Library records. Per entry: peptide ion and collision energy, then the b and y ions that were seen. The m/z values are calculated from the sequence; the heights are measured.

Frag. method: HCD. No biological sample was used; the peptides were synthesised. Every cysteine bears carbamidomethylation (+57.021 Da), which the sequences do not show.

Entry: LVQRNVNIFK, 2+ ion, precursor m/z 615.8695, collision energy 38
147.1128,38 y1
213.1598,6 b2
294.1812,27 y2
341.2183,4 b3
355.7190,4 b6++
412.7405,5 b7++
497.3195,6 b4
611.3624,17 b5
710.4308,20 b6
824.4737,100 b7
937.5578,23 b8
1018.5792,6 y8
1084.6262,7 b9

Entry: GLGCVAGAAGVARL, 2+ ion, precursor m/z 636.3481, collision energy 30
132.1019,3 y1
171.1128,10 b2
228.1343,7 b3
288.2030,3 y2
359.2401,7 y3
388.1649,13 b4
458.3085,2 y4
487.2333,6 b5
515.3300,19 y5
522.7845,2 y11++
558.2704,4 b6
586.3671,24 y6
615.2919,1 b7
657.4042,11 y7
686.3290,1 b8
714.4257,74 y8
785.4628,100 y9
884.5312,36 y10
1044.5619,4 y11
1101.5834,12 y12

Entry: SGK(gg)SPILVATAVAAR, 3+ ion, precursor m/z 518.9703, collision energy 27
175.1190,12 y1
246.1561,5 y2
286.1454,4 b5++
294.6768,4 y6++
317.1932,18 y3
342.6874,3 b6++
387.1987,15 b3
399.2294,26 b7++
416.2616,51 y4
448.7636,24 b8++
474.2307,9 b4
484.2822,14 b9++
487.2987,49 y5
534.8060,6 b10++
570.3246,5 b11++
588.3464,97 y6
659.3835,94 y7
684.3675,63 b6
758.4519,33 y8
797.4516,100 b7
871.5359,9 y9
896.5200,18 b8
967.5571,6 b9

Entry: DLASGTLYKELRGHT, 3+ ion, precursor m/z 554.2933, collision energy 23
229.1183,21 b2
300.1554,8 b3
637.8462,11 y11++
681.3622,38 y12++
716.8808,100 y13++

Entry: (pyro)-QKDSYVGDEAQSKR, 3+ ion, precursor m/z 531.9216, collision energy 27
175.1190,11 y1
195.6266,2 y3++
240.1343,49 b2
259.6559,5 y4++
295.1745,32 y5++
303.2139,4 y2
352.6661,3 b6++
355.1612,29 b3
359.6957,42 y6++
381.1768,1 b7++
390.2459,28 y3
417.2092,12 y7++
438.6903,1 b8++
442.1932,16 b4
445.7200,100 y8++
495.2542,85 y9++
503.2116,2 b9++
518.3045,37 y4
538.7302,1 b10++
576.7858,36 y10++
589.3416,27 y5
605.2566,32 b5
620.3018,38 y11++
677.8153,65 y12++
704.3250,19 b6
718.3842,10 y6
761.3464,2 b7
833.4112,6 y7
876.3734,14 b8
890.4326,24 y8
989.5010,3 y9
1005.4160,8 b9
1076.4531,2 b10

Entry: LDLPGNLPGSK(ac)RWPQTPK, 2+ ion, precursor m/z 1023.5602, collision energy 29
229.1183,9 b2
244.1656,45 y2
342.2024,4 b3
345.2133,15 y3
570.3246,22 y5
610.3195,19 b6
662.3621,17 y11++
718.9041,9 y12++
723.4036,24 b7
756.4039,3 y6
852.9626,97 y15++
901.9810,4 b16++
909.5047,57 y16++
912.5050,4 y7
1226.6641,4 y10
1290.7164,5 b12
1323.7168,100 y11
1436.8009,9 y12
1607.8652,3 y14
1704.9180,8 y15
1802.9548,4 b16

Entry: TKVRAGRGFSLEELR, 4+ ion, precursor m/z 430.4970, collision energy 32
175.1190,25 y1
230.1499,3 b2
288.2030,50 y2
330.1898,1 y5++
354.2052,11 b10+++
391.8999,2 b11+++
417.2456,45 y3
434.9141,2 b12+++
464.2565,4 y12+++
487.2881,5 b9++
497.2793,100 y13+++
530.8041,56 b10++
539.9777,75 y14+++
546.2882,44 y4
587.3462,23 b11++
617.8306,4 y11++
651.8675,12 b12++
659.3723,3 y5
716.3888,2 b13++
746.4043,1 y6